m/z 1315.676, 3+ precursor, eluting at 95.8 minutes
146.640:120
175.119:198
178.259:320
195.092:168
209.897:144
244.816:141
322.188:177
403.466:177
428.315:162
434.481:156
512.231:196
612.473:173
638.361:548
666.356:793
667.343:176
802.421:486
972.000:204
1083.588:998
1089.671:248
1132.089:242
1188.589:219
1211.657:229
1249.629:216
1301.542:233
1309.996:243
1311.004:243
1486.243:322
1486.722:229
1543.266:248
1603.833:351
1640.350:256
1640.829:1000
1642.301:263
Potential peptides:
1. LSALSGHPVIWVATHDSIGVGEDGPTHQPIETLAHFR - toss-up
Fragment matches:
175.119	y1
322.188	y2
1083.588	y9
1211.657	y10
1603.833	y14
802.421	y14²⁺
1188.589	y22²⁺
1640.350	y30²⁺
666.356	b7
638.361	a7
1309.996	precursor-NH3³⁺

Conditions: Experimental condition: organism: Saccharomyces cerevisiae. Proteins were subjected to digestion with trypsin. Peptide fragmentation: HCD.